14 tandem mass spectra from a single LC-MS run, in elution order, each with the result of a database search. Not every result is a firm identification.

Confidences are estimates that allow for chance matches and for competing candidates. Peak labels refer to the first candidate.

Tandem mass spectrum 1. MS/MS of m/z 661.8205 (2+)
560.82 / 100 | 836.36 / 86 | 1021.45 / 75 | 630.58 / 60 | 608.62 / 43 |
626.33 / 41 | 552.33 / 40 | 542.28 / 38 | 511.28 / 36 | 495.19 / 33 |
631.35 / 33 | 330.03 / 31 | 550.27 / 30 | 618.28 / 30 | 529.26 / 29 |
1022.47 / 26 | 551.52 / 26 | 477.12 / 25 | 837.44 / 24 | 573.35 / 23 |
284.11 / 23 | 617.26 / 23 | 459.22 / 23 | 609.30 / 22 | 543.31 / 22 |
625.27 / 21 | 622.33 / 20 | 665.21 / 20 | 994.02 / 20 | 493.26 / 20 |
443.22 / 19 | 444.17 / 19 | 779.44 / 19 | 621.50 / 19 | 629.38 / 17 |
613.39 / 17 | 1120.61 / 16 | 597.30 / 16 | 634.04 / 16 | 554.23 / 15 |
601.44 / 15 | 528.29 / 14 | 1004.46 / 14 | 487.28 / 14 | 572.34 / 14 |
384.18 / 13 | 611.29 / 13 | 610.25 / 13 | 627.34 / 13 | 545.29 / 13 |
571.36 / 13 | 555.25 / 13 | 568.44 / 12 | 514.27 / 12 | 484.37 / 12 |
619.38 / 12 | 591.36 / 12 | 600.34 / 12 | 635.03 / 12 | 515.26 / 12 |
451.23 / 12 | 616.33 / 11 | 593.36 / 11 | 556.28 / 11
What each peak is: {"284.11": "b3-H2O", "459.22": "a5", "487.28": "b5", "493.26": "y4", "511.28": "y10 2+", "550.27": "y5", "560.82": "y11 2+", "611.29": "y12 2+", "665.21": "y6", "779.44": "y7", "836.36": "y8", "837.44": "y8 isotope", "1004.46": "y10-NH3", "1021.45": "y10", "1022.47": "y10 isotope", "1120.61": "y11"}
Putative IDs:
* TTVGQGNN(deam)GFAQK (0.90)
Elemental formula: C55H87N17O21; Error: +0.2 ppm; Bonds covered: 8 of 12

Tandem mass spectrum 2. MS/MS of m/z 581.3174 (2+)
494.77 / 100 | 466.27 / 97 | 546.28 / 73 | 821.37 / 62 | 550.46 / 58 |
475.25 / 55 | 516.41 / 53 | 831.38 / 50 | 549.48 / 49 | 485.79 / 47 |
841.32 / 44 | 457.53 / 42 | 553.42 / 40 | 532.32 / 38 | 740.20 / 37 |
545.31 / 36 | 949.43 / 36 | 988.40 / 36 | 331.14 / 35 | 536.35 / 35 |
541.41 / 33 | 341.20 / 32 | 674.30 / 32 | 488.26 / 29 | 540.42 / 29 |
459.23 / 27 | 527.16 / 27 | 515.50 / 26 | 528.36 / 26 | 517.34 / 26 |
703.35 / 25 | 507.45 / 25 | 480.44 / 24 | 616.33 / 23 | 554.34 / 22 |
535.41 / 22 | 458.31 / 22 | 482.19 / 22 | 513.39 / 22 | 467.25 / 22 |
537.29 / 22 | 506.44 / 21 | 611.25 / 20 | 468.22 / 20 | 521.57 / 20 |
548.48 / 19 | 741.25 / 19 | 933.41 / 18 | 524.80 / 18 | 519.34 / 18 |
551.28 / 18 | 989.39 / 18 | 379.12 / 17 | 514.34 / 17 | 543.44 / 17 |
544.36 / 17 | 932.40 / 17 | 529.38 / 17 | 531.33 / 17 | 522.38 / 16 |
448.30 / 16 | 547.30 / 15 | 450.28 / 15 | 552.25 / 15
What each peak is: {"331.14": "y3", "341.20": "b3", "459.23": "y4", "475.25": "y8 2+", "488.26": "b4", "524.80": "y9 2+", "546.28": "y5", "547.30": "y5 isotope", "616.33": "b5", "674.30": "y6", "703.35": "b6", "821.37": "y7", "831.38": "b7", "932.40": "y8-NH3", "949.43": "y8"}
Putative IDs:
* IVQFQSKPNT (0.99)
Elemental formula: C52H84N14O16; Error: +1.1 ppm; Bonds covered: 7 of 9; Cleavage: one end was not made by the enzyme

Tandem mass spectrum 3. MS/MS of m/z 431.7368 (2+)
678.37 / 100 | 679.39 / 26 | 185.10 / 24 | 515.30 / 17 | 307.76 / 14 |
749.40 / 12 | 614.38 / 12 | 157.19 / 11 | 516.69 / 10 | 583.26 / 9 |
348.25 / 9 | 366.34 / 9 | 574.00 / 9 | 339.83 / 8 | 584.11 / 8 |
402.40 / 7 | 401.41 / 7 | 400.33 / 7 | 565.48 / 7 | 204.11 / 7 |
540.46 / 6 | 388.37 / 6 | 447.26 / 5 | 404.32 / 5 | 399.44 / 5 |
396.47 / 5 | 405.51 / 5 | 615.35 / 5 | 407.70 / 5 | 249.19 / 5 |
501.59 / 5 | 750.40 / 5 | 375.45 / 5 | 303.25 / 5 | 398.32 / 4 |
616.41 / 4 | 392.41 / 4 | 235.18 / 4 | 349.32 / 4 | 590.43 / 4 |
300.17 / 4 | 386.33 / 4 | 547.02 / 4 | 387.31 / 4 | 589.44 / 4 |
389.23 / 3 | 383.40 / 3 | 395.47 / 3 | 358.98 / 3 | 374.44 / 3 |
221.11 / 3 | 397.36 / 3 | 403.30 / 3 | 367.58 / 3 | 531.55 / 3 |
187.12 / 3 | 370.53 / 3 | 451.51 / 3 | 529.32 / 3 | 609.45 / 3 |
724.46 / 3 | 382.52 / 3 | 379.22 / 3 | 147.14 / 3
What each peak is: {"147.14": "y1", "157.19": "a2", "185.10": "b2", "187.12": "y2-NH3", "204.11": "y2", "339.83": "y6 2+", "348.25": "b3", "447.26": "b4", "515.30": "y5", "678.37": "y6", "679.39": "y6 isotope", "749.40": "y7", "750.40": "y7 isotope"}
Putative IDs:
* IAYVPN(deam)GK (0.95)
Elemental formula: C40H63N9O12; Error: -0.7 ppm; Bonds covered: 6 of 7

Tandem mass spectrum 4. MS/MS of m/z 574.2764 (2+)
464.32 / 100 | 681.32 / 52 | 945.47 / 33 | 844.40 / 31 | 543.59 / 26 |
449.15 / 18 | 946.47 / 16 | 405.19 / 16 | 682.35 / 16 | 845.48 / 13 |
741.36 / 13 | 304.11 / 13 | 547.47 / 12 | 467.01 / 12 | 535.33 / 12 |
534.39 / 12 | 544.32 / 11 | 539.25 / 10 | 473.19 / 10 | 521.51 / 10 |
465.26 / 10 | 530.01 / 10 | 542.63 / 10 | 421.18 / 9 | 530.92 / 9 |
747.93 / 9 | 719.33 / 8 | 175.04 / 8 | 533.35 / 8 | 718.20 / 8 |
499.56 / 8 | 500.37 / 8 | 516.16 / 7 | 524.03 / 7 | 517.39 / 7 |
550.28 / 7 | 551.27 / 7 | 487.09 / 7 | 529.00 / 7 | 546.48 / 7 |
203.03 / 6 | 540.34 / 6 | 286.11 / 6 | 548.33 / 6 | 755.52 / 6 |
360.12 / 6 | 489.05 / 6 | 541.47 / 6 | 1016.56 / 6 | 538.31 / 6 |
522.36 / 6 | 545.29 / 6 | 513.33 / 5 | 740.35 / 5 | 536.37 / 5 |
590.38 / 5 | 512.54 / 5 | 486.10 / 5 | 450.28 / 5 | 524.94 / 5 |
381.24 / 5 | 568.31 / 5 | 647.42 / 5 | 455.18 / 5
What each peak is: {"203.03": "b2", "304.11": "y2 or b3", "405.19": "y3", "449.15": "b4-H2O", "450.28": "b4-H2O isotope", "464.32": "y7-H2O 2+", "473.19": "y7 2+", "550.28": "y4-H2O", "568.31": "y4", "681.32": "y5", "682.35": "y5 isotope", "844.40": "y6", "845.48": "y6 isotope", "945.47": "y7", "946.47": "y7 isotope", "1016.56": "y8"}
Putative IDs:
* MATYIYTER (0.99)
Elemental formula: C51H78N12O16S; Error: +0.3 ppm; Bonds covered: 6 of 8

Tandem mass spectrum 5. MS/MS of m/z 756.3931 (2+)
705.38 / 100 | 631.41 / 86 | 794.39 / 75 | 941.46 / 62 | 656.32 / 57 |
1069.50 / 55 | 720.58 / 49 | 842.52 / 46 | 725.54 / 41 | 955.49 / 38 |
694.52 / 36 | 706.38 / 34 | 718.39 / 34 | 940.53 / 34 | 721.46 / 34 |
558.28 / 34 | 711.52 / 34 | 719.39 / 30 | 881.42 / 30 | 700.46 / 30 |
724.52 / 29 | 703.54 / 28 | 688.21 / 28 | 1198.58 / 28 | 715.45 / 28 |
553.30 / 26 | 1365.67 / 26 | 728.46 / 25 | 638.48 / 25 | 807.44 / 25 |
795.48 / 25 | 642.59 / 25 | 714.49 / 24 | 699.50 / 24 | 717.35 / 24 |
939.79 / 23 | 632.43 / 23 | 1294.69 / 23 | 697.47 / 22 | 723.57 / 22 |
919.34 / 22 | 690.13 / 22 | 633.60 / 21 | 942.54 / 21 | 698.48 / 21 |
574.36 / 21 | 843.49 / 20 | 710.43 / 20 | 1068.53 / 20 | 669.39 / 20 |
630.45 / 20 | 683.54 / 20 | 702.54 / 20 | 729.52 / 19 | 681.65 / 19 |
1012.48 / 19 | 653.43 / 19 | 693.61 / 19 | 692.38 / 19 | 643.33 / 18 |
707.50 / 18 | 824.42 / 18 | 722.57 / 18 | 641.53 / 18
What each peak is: {"553.30": "b6-H2O", "574.36": "y5", "631.41": "y6", "632.43": "y6 isotope", "656.32": "y12 2+", "718.39": "b7", "794.39": "y7", "795.48": "y7 isotope", "881.42": "b8", "941.46": "y8", "942.54": "y8 isotope", "1012.48": "y9", "1069.50": "y10", "1198.58": "y11", "1365.67": "b13"}
Putative IDs:
* SIIEGAFYGNN(deam)VVK (0.50)
* SIIEGAFYGN(deam)NVVK (0.45)
Same sequence; the site is what is uncertain.

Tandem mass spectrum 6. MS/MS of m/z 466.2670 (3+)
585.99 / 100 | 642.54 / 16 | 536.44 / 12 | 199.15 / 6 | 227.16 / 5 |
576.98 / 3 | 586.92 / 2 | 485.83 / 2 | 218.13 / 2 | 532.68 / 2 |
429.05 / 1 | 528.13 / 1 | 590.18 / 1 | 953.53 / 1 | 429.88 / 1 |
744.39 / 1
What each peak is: {"199.15": "a2", "227.16": "b2", "536.44": "y9 2+", "576.98": "y10-H2O 2+", "585.99": "y10 2+", "642.54": "y11 2+", "744.39": "y6"}
Putative IDs:
* ILVTLLHEMQ(deam)AK (0.95)
Elemental formula: C63H109N15O18S; Error: -0.3 ppm; Bonds covered: 4 of 11

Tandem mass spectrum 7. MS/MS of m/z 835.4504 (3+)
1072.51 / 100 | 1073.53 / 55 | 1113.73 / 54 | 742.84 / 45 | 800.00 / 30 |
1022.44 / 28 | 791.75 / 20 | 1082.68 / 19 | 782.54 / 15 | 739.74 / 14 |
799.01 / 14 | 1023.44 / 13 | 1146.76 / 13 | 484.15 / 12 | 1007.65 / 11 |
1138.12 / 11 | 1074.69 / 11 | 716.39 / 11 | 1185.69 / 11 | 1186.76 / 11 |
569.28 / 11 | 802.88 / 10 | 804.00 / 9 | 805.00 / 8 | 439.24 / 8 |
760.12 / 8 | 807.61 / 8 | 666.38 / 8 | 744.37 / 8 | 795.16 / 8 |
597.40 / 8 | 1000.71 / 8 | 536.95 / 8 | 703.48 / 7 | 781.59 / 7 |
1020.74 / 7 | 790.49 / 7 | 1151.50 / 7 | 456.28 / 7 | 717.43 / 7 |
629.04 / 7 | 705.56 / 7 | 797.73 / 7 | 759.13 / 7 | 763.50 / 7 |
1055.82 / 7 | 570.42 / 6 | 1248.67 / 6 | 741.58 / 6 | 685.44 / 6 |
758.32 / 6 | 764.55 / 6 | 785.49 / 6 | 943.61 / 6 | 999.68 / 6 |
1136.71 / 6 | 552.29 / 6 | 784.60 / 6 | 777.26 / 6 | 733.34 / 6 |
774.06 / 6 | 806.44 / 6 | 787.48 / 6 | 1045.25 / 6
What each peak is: {"629.04": "b11 2+", "703.48": "b6", "742.84": "b20 3+", "790.49": "b14 2+", "791.75": "b21 3+ or y21-H2O 3+", "1020.74": "b18 2+", "1022.44": "y9", "1023.44": "y9 isotope", "1082.68": "y19 2+", "1113.73": "b20 2+", "1146.76": "y20 2+", "1248.67": "y11"}
Putative IDs:
* IVQFQSKPNTILLPHHADADFL (0.99)
Elemental formula: C116H178N30O32; Error: +2.8 ppm; Bonds covered: 8 of 21; Cleavage: one end was not made by the enzyme

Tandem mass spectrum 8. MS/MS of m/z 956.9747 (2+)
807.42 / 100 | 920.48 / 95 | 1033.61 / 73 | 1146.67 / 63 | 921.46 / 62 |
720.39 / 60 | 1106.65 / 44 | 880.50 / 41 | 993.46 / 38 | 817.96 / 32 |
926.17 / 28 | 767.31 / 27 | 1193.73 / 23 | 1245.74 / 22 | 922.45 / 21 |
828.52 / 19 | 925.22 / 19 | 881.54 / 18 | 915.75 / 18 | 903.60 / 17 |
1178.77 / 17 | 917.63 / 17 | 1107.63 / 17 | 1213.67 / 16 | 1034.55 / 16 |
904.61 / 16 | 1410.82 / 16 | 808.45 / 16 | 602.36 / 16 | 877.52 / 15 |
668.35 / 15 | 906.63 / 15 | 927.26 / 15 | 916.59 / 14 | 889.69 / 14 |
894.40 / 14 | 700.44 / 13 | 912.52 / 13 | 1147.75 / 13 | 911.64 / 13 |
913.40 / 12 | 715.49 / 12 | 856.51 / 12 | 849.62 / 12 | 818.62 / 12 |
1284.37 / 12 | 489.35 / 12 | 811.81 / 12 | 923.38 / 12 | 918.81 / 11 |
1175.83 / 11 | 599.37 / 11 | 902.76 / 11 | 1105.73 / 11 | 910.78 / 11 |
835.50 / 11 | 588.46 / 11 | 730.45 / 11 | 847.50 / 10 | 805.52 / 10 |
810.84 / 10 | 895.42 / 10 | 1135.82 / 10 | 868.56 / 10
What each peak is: {"668.35": "b5", "720.39": "y6", "767.31": "b6", "807.42": "y7", "808.45": "y7 isotope", "817.96": "y14 2+", "880.50": "b7", "881.54": "b7 isotope", "920.48": "y8", "921.46": "y8 isotope", "993.46": "b8", "1033.61": "y9", "1034.55": "y9 isotope", "1106.65": "b9", "1107.63": "b9 isotope", "1146.67": "y10", "1147.75": "y10 isotope", "1193.73": "b10", "1245.74": "y11"}
Putative IDs:
* YDPQ(deam)YVIILSGDQIC(cam)K (0.85)
Elemental formula: C86H133N19O28S; Error: +3.2 ppm; Bonds covered: 7 of 15

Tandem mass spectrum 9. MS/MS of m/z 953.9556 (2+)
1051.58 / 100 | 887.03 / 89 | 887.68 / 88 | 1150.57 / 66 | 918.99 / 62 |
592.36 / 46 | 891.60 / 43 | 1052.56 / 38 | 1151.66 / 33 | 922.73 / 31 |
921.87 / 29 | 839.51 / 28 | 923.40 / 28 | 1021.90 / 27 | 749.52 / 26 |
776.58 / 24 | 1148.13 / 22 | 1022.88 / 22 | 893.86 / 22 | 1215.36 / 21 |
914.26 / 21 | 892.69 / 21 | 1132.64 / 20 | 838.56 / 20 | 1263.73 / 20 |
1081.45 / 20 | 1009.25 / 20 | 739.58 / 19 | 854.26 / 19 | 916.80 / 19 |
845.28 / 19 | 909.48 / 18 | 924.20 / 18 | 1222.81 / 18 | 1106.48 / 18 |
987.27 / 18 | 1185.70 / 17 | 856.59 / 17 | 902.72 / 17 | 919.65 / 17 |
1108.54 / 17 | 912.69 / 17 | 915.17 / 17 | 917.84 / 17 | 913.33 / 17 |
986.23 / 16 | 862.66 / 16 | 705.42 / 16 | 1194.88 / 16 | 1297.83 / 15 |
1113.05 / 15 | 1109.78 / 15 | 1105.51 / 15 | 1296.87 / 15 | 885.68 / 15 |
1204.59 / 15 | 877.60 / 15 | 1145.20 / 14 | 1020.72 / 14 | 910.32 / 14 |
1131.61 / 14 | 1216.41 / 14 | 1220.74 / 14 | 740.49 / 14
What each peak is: {"592.36": "y5", "705.42": "y6", "776.58": "y7", "838.56": "b8-H2O", "839.51": "b8-NH3", "856.59": "b8", "891.60": "y8", "892.69": "y8 isotope", "1051.58": "y9", "1052.56": "y9 isotope", "1131.61": "b10", "1132.64": "y10-H2O", "1150.57": "y10", "1151.66": "y10 isotope", "1263.73": "y11"}
Putative IDs:
* EALNTDLVC(cam)DAINTAMR (0.99)
Elemental formula: C77H131N23O29S2; Error: +2.2 ppm; Bonds covered: 7 of 16; Cleavage: one end was not made by the enzyme

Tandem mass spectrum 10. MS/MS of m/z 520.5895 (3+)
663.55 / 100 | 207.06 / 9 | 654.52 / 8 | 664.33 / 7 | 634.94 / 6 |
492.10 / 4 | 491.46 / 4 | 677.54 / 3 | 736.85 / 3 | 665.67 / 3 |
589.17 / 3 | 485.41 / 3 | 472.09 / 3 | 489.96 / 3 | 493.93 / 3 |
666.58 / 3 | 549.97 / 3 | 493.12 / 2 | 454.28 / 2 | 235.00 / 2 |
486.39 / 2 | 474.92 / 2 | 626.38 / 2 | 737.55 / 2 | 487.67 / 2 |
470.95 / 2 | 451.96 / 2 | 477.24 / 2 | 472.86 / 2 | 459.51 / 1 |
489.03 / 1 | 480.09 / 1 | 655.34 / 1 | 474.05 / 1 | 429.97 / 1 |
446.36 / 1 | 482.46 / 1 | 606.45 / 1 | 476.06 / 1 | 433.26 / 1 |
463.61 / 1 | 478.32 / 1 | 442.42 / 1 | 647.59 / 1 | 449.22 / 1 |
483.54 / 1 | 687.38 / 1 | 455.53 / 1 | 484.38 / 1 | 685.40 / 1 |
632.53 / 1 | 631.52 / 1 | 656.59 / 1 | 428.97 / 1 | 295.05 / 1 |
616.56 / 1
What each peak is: -
Putative IDs: unassigned

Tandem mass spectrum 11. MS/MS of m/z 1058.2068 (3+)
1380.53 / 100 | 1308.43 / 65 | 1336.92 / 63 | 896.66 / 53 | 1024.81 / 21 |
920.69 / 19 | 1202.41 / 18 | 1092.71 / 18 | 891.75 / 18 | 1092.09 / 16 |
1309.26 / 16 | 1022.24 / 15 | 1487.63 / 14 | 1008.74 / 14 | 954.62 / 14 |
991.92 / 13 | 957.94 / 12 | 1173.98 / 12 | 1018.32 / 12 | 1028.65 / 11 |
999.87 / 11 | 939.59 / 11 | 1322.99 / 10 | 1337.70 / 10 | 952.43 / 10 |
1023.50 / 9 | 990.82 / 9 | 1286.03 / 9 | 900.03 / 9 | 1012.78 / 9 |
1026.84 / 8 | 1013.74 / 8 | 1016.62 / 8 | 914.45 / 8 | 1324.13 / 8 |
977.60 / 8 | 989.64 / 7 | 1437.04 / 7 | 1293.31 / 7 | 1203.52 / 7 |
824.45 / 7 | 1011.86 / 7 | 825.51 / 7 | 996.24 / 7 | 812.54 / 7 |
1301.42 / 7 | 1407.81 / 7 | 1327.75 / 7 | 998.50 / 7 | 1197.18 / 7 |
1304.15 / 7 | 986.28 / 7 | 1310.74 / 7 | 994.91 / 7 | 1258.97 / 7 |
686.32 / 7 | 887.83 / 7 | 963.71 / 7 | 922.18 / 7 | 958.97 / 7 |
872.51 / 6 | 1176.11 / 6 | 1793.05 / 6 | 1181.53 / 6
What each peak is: {"812.54": "y14 2+", "824.45": "y6", "872.51": "y23 3+", "891.75": "y24 3+", "896.66": "y16 2+", "920.69": "y25 3+", "939.59": "y7", "991.92": "y27 3+", "1024.81": "y28 3+", "1092.09": "y19 2+", "1173.98": "y20 2+", "1202.41": "y21 2+", "1308.43": "y23 2+", "1336.92": "y24 2+", "1380.53": "b13 or y25 2+", "1487.63": "y27 2+"}
Putative IDs:
* VVTISGPDGYIYDPAGISGEKIDYMLELR via the M+1 peak (0.90)
Elemental formula: C143H223N33O46S; Bonds covered: 12 of 28

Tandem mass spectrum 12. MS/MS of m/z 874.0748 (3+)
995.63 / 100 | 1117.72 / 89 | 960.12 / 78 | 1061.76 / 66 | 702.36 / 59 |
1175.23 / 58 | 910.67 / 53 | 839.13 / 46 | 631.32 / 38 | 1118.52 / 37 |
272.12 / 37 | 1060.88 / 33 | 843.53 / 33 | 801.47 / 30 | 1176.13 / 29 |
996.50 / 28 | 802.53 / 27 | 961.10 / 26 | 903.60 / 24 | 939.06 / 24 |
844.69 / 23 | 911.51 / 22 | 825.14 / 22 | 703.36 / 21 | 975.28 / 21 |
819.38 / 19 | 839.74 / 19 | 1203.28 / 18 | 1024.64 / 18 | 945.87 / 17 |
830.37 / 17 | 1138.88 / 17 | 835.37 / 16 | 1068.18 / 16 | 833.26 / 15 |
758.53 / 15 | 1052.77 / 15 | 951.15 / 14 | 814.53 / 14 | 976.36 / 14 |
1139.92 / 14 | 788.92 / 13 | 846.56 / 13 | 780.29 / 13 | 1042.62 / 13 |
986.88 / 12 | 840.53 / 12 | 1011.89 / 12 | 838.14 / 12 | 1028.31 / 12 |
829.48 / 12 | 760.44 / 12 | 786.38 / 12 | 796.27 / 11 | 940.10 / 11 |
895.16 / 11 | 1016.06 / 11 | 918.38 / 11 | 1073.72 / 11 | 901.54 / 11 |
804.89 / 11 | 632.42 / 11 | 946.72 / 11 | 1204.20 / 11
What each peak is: {"272.12": "y2", "631.32": "y5", "632.42": "y5 isotope", "702.36": "y6", "703.36": "y6 isotope", "801.47": "y7", "901.54": "b16-H2O 2+", "910.67": "b16 2+", "960.12": "b17 2+", "975.28": "y17 2+", "995.63": "b18 2+", "1024.64": "y18 2+", "1060.88": "b19 2+", "1117.72": "b20 2+", "1175.23": "b21 2+"}
Putative IDs:
* IAC(cam)DLVDEGHKTEEEAVAMIDPR + a sodium ion in place of a proton (+21.982 Da) (site open) (0.40)

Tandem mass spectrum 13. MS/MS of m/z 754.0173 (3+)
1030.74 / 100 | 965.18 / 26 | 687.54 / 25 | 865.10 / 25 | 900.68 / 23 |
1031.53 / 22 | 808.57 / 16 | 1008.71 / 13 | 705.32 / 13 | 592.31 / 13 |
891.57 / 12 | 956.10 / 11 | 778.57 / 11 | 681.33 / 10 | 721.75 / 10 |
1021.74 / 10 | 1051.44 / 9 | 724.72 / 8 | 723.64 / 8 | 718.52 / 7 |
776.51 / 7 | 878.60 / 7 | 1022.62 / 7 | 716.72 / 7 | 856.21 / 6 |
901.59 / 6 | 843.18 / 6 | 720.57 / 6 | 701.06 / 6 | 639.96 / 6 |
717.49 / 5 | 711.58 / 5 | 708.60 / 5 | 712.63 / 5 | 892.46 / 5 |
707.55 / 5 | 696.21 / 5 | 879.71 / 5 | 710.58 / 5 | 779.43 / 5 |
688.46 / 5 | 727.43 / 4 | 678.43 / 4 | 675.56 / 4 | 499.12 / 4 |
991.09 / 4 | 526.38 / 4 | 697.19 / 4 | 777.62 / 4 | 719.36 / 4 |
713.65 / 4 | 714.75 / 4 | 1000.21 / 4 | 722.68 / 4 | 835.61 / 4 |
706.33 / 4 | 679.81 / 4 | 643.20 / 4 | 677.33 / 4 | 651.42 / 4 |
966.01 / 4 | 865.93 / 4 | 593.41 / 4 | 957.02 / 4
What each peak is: {"592.31": "y5", "593.41": "y5 isotope", "705.32": "y6", "706.33": "y6 isotope", "776.51": "y7", "777.62": "y7 isotope", "778.57": "b14 2+", "808.57": "y14 2+", "865.10": "y15 2+", "891.57": "y8 or y16-H2O 2+", "900.68": "y16 2+", "956.10": "y17-H2O 2+", "965.18": "y17 2+", "1030.74": "y18 2+", "1051.44": "y9"}
Putative IDs:
* TVMEALNTDLVC(cam)DAINTAMR and a sodium ion in place of a proton (+21.982 Da), position not fixed by the fragments (0.90)

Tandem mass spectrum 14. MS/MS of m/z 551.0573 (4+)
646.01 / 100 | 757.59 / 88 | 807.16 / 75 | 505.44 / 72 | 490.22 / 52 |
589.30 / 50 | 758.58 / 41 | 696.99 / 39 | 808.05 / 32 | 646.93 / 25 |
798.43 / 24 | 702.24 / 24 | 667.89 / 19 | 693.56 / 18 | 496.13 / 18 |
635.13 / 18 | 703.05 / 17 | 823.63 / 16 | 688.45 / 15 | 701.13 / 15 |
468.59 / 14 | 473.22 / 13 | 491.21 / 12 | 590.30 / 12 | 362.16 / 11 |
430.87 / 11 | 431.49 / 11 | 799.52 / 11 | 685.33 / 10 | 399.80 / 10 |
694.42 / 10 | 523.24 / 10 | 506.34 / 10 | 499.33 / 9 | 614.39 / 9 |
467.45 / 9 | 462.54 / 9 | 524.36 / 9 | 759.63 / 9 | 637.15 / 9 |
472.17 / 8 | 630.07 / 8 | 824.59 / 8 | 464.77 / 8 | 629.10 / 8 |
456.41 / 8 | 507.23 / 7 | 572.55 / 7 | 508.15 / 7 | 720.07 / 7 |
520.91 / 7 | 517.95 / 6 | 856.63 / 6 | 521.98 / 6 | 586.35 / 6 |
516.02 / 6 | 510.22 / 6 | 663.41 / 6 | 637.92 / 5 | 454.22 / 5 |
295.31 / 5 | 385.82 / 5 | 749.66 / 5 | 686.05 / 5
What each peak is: {"295.31": "y6 2+", "362.16": "y4", "473.22": "y5-NH3", "490.22": "y5", "491.21": "y5 isotope", "589.30": "y6", "590.30": "y6 isotope", "646.01": "y12 2+", "685.33": "b6", "688.45": "y7", "693.56": "b12 2+ or y13-H2O 2+", "757.59": "b13 2+", "798.43": "b7 or y8-H2O", "807.16": "b14 2+", "823.63": "y15 2+", "856.63": "b15 2+"}
Putative IDs:
* ISNIQEILPLLEQVVQSGAK + a sodium ion in place of a proton (+21.982 Da) (site open) (0.40)

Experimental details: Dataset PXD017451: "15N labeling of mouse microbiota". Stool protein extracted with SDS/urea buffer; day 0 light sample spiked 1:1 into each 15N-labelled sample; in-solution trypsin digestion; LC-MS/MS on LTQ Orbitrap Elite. Sample conditions: organism: Mus musculus gut microbiota; material: stool; treatment: 15N-labelled diet; mixture: labelled sample plus unlabelled day 0 reference. The protease here was trypsin. Peptides were fragmented with CID and the spectra were recorded on LTQ Orbitrap Elite. Fragment tolerance: 0.5 m/z.